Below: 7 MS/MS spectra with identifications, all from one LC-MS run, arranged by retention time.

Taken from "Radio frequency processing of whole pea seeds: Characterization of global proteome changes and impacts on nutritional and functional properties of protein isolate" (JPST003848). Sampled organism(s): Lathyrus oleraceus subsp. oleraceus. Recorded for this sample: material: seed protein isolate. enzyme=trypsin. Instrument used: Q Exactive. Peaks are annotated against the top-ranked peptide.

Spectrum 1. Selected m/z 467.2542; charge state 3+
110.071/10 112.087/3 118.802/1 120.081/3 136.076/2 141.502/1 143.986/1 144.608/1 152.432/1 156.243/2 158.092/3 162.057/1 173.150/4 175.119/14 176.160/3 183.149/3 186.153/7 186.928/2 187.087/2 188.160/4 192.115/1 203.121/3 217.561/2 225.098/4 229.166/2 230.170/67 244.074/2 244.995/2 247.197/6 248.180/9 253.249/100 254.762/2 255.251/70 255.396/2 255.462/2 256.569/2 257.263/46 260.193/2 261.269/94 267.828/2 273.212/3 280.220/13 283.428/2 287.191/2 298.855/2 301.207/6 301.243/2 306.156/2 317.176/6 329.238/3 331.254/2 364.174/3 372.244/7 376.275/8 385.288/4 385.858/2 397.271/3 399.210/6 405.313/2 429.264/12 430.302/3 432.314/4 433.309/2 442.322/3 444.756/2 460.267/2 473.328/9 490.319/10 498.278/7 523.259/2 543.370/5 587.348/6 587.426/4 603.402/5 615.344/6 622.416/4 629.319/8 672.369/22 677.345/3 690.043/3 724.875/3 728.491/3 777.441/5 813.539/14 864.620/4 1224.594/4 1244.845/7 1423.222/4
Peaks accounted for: 175.119 = y(1)+ +R | 399.210 = y(3)+ +SH | 498.278 = y(4)+ +V | 629.319 = y(5)+ +M | 301.207 = b(1)+ +[+229.1629]-A | 372.244 = b(2)+ +A | 429.264 = b(3)+ +G | 615.344 = b(4)+ +W | 672.369 = b(5)+ +G | 158.092 = y(1)-NH3+ | 306.156 = y(5)-H2O++ | 273.212 = a(1)+ | 587.348 = a(4)+ | 110.071 = immonium H | 112.087 = immonium R-NH3 | 230.170 = tag ion
Top hit: [+229.1629]-AAGWGVMVSHR
Probability correct: 90%
Precursor error: +1.0 ppm
Intensity explained: 25%
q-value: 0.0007

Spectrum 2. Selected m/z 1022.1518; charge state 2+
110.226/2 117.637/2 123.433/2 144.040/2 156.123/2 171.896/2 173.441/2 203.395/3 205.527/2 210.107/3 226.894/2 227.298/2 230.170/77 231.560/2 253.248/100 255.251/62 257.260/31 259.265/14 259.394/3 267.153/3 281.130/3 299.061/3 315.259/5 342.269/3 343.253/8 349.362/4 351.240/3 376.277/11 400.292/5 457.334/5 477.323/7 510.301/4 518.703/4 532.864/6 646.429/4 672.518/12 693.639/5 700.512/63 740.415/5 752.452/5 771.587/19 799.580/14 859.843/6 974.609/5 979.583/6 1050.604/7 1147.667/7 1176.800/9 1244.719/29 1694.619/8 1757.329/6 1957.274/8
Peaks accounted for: 376.277 = y(1)+ +K[+229.1629] | 477.323 = y(2)+ +T | 752.452 = y(4)+ +QF | 979.583 = y(6)+ +LN | 1050.604 = y(7)+ +A | 1147.667 = y(8)+ +P | 1244.719 = y(9)+ +P | 343.253 = b(1)+ +[+229.1629]-L | 700.512 = b(2)+ +K[+229.1629] | 799.580 = b(3)+ +V | 532.864 = b(6)++ +PPA | 646.429 = b(8)++ +LN | 315.259 = a(1)+ | 672.518 = a(2)+ | 771.587 = a(3)+ | 230.170 = tag ion
Top hit: [+229.1629]-LK[+229.1629]VPPALNQFTK[+229.1629]
Probability correct: 99%
Precursor error: +1.5 ppm
Intensity explained: 46%
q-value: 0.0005

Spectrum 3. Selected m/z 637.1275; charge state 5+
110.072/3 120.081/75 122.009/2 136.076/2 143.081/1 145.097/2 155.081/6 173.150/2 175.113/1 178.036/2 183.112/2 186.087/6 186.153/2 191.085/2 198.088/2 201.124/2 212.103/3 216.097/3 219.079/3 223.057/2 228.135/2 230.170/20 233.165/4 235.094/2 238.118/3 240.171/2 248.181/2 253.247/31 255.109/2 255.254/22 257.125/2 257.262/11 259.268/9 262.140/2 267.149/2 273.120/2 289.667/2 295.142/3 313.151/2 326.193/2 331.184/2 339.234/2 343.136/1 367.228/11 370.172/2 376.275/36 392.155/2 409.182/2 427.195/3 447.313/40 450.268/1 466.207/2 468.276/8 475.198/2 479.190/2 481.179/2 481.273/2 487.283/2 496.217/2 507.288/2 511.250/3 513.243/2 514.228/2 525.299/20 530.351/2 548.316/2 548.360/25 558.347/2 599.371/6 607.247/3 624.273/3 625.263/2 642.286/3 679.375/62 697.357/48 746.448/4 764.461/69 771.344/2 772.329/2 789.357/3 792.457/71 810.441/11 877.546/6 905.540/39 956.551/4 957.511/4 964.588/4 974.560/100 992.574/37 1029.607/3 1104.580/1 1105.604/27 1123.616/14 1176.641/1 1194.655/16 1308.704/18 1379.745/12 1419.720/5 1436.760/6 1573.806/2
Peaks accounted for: 376.275 = y(1)+ +K[+229.1629] | 447.313 = y(2)+ +A | 548.360 = y(3)+ +T | 697.357 = y(4)+ +C[+45.9877] | 810.441 = y(5)+ +I | 957.511 = y(6)+ +F | 1104.580 = y(7)+ +F | 367.228 = b(1)+ +[+229.1629]-H | 468.276 = b(2)+ +T | 525.299 = b(3)+ +G | 679.375 = b(5)+ +PG | 792.457 = b(6)+ +I | 905.540 = b(7)+ +L | 992.574 = b(8)+ +S | 1123.616 = b(9)+ +M | 1194.655 = b(10)+ +A | 1308.704 = b(11)+ +N | 1379.745 = b(12)+ +A | 1436.760 = b(13)+ +G | 530.351 = y(3)-H2O+ | 450.268 = b(2)-H2O+ | 507.288 = b(3)-H2O+ | 331.184 = b(5)-H2O++ | 974.560 = b(8)-H2O+ | 1105.604 = b(9)-H2O+ | 1176.641 = b(10)-H2O+ | 1419.720 = b(13)-NH3+ | 1573.806 = b(15)-NH3+ | 339.234 = a(1)+ | 764.461 = a(6)+ | 877.546 = a(7)+ | 155.081 = GP internal | 183.112 = LS-H2O internal | 186.087 = AN internal | 191.085 = SM-CO internal | 198.088 = TN-H2O internal | 201.124 = LS internal | 212.103 = GPG internal | 216.097 = TN internal | 219.079 = SM internal | 255.109 = GTN-H2O internal | 257.125 = ANA internal | 273.120 = GTN internal | 313.151 = TGPG internal | 370.172 = PGTN internal | 427.195 = PGTNG internal | 514.228 = PGTNGS internal | 110.072 = immonium H | 120.081 = immonium F | 230.170 = tag ion
Top hit: [+229.1629]-HTGPGILSMANAGPGTNGSQFFIC[+45.9877]TAK[+229.1629]
Probability correct: 90%
Protein: Peptidyl-prolyl cis-trans isomerase (KIW84_074055, A0A9D4VQB0)
Location: 99-125
Protein's organism: Pisum sativum

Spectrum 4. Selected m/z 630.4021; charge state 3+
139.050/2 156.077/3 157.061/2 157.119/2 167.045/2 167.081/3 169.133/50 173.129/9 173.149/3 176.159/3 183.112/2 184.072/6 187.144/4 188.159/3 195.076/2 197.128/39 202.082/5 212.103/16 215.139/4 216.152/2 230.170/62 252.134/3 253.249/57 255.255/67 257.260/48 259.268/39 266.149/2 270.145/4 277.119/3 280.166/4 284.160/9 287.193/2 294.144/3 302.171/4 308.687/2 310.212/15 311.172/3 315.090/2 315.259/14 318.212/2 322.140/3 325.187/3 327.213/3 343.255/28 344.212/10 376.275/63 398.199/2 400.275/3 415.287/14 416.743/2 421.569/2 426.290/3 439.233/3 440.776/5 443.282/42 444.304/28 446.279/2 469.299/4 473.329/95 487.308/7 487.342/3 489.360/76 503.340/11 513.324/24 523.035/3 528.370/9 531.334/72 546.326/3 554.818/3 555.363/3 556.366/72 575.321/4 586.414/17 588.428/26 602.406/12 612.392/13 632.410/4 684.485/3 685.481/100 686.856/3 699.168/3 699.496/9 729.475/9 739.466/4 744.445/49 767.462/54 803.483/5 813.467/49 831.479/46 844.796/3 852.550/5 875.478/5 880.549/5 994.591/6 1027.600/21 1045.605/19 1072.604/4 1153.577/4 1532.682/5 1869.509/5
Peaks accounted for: 376.275 = y(1)+ +K[+229.1629] | 473.329 = y(2)+ +P | 586.414 = y(3)+ +L | 699.496 = y(4)+ +L | 287.193 = b(1)+ +[+229.1629]-G | 344.212 = b(2)+ +G | 443.282 = b(3)+ +V | 556.366 = b(4)+ +L | 767.462 = b(6)+ +PN | 880.549 = b(7)+ +I | 994.591 = b(8)+ +N | 415.287 = a(3)+ | 528.370 = a(4)+ | 739.466 = a(6)+ | 852.550 = a(7)+ | 310.212 = VLP internal | 311.172 = NPV internal | 325.187 = LPN internal | 439.233 = PNIN internal | 230.170 = tag ion
Top hit: [+229.1629]-GGVLPNINPVLLPK[+229.1629]
Probability correct: 99%
Precursor error: -3.7 ppm
Intensity explained: 31%
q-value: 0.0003

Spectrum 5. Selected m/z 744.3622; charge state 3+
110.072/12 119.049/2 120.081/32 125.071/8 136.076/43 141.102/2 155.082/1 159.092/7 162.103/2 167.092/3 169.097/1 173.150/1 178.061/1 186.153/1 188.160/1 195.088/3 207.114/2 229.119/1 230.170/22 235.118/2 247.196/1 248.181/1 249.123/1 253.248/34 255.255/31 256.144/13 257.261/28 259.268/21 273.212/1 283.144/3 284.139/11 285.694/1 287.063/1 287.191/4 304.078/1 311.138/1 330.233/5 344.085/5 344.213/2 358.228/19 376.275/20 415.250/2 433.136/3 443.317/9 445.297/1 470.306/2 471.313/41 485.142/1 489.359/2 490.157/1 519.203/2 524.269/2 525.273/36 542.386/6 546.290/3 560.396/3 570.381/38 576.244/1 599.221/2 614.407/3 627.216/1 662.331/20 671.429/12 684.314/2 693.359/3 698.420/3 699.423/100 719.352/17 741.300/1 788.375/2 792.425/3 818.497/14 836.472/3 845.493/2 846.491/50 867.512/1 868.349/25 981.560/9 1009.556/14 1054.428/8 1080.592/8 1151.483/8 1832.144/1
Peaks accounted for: 376.275 = y(1)+ +K[+229.1629] | 525.273 = y(2)+ +C[+45.9877] | 662.331 = y(3)+ +H | 719.352 = y(4)+ +G | 868.349 = y(5)+ +C[+45.9877] | 1054.428 = y(6)+ +W | 1151.483 = y(7)+ +P | 576.244 = y(7)++ | 287.191 = b(1)+ +[+229.1629]-G | 358.228 = b(2)+ +A | 471.313 = b(3)+ +L | 570.381 = b(4)+ +V | 699.423 = b(5)+ +E | 846.491 = b(6)+ +F | 1009.556 = b(7)+ +Y | 1080.592 = b(8)+ +A | 519.203 = y(6)-NH3++ | 330.233 = a(2)+ | 443.317 = a(3)+ | 542.386 = a(4)+ | 671.429 = a(5)+ | 818.497 = a(6)+ | 981.560 = a(7)+ | 141.102 = AP-CO internal | 167.092 = GH-CO internal | 169.097 = AP internal | 195.088 = GH internal | 229.119 = VE internal | 256.144 = PW-CO internal | 283.144 = FY-CO internal | 284.139 = PW internal | 287.063 = HC[+45.9877] internal | 311.138 = FY internal | 344.085 = C[+45.9877]GH internal | 433.136 = PWC[+45.9877] internal | 490.157 = PWC[+45.9877]G internal | 627.216 = PWC[+45.9877]GH internal | 110.072 = immonium H | 120.081 = immonium F | 136.076 = immonium Y | 159.092 = immonium W | 230.170 = tag ion
Top hit: [+229.1629]-GALVEFYAPWC[+45.9877]GHC[+45.9877]K[+229.1629]
Probability correct: 90%
Protein: protein disulfide-isomerase (KIW84_064444, A0A9D4WBQ9)
Location: 46-60
Protein's organism: Pisum sativum

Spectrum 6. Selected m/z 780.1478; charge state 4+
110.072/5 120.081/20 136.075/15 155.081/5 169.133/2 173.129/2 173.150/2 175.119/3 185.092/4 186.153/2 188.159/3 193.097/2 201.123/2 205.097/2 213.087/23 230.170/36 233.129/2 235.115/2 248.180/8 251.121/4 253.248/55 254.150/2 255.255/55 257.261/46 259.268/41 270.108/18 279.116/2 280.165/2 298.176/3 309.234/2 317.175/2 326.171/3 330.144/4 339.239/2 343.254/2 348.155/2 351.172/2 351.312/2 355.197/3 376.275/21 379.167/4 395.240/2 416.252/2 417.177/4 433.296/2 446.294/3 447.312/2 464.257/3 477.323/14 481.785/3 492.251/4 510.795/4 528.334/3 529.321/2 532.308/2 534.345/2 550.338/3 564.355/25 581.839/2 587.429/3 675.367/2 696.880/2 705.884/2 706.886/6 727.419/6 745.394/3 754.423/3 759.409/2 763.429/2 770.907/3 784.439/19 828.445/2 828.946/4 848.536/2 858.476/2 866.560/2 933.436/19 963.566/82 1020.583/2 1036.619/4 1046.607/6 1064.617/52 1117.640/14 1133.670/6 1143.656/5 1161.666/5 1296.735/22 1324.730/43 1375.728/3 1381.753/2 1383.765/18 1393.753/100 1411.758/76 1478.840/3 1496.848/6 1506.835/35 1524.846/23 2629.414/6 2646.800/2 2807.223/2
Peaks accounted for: 376.275 = y(1)+ +K[+229.1629] | 477.323 = y(2)+ +T | 564.355 = y(3)+ +S | 727.419 = y(4)+ +Y | 784.439 = y(5)+ +G | 933.436 = y(6)+ +C[+45.9877] | 587.429 = b(1)+ +[+229.1629]-K[+229.1629] | 848.536 = b(4)+ +FGG | 963.566 = b(5)+ +D | 1064.617 = b(6)+ +T | 1161.666 = b(7)+ +P | 1324.730 = b(8)+ +Y | 1411.758 = b(9)+ +S | 1524.846 = b(10)+ +I | 828.445 = b(11)++ +M | 1046.607 = b(6)-H2O+ | 1143.656 = b(7)-H2O+ | 1393.753 = b(9)-H2O+ | 1506.835 = b(10)-H2O+ | 1036.619 = a(6)+ | 1133.670 = a(7)+ | 1296.735 = a(8)+ | 1383.765 = a(9)+ | 1496.848 = a(10)+ | 155.081 = GP internal | 173.129 = SI-CO internal | 185.092 = PD-CO internal | 201.123 = SI internal | 205.097 = FG internal | 213.087 = PD internal | 251.121 = MF-CO internal | 270.108 = GPD internal | 279.116 = MF internal | 326.171 = PDI internal | 330.144 = PYS-H2O internal | 348.155 = PYS internal | 417.177 = FGPD internal | 120.081 = immonium F | 136.075 = immonium Y | 230.170 = tag ion
Top hit: [+229.1629]-K[+229.1629]FGGDTPYSIMFGPDIC[+45.9877]GYSTK[+229.1629]
Probability correct: 90%
Protein: Calreticulin (KIW84_064128, A0A9D4WAS3)
Location: 126-147
Protein's organism: Pisum sativum

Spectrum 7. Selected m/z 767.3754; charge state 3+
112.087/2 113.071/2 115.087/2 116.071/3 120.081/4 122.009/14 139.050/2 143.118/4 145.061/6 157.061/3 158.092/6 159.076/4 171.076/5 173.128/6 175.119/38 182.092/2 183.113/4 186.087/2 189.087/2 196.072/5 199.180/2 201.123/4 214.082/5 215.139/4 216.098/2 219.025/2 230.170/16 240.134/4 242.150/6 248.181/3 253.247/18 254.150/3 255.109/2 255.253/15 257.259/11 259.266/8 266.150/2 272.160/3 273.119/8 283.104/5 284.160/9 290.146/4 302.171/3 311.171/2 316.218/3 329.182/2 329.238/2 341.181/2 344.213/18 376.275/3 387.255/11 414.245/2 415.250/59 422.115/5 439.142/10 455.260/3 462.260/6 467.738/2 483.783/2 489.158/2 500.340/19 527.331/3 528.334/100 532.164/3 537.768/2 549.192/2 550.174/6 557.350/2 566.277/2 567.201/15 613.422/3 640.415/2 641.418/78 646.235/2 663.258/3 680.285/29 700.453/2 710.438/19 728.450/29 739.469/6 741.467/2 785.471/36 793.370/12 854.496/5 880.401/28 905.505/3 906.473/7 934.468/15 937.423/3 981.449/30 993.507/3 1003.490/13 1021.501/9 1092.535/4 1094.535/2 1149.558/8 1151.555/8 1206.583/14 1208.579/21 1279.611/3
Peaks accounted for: 175.119 = y(1)+ +R | 290.146 = y(2)+ +D | 439.142 = y(3)+ +C[+45.9877] | 567.201 = y(4)+ +Q | 680.285 = y(5)+ +L | 793.370 = y(6)+ +I | 880.401 = y(7)+ +S | 981.449 = y(8)+ +T | 1094.535 = y(9)+ +L | 1151.555 = y(10)+ +G | 1208.579 = y(11)+ +G | 1279.611 = y(12)+ +A | 344.213 = b(1)+ +[+229.1629]-N | 415.250 = b(2)+ +A | 528.334 = b(3)+ +I | 641.418 = b(4)+ +L | 728.450 = b(5)+ +S | 785.471 = b(6)+ +G | 934.468 = b(7)+ +C[+45.9877] | 1021.501 = b(8)+ +S | 1092.535 = b(9)+ +A | 1149.558 = b(10)+ +G | 1206.583 = b(11)+ +G | 158.092 = y(1)-NH3+ | 273.119 = y(2)-NH3+ | 422.115 = y(3)-NH3+ | 549.192 = y(4)-H2O+ | 550.174 = y(4)-NH3+ | 663.258 = y(5)-NH3+ | 710.438 = b(5)-H2O+ | 1003.490 = b(8)-H2O+ | 316.218 = a(1)+ | 387.255 = a(2)+ | 500.340 = a(3)+ | 613.422 = a(4)+ | 700.453 = a(5)+ | 906.473 = a(7)+ | 993.507 = a(8)+ | 145.061 = SG internal | 159.076 = SA internal | 171.076 = TS-H2O internal | 173.128 = LS-CO internal | 183.113 = LS-H2O internal | 186.087 = AGG internal | 189.087 = TS internal | 201.123 = LS internal | 215.139 = LT internal | 216.098 = SAG internal | 242.150 = LQ internal | 254.150 = GLT-H2O internal | 272.160 = GLT internal | 284.160 = LTS-H2O internal | 302.171 = LTS internal | 329.182 = GGLT internal | 112.087 = immonium R-NH3 | 230.170 = tag ion
Top hit: [+229.1629]-NAILSGC[+45.9877]SAGGLTSILQC[+45.9877]DR
Probability correct: 90%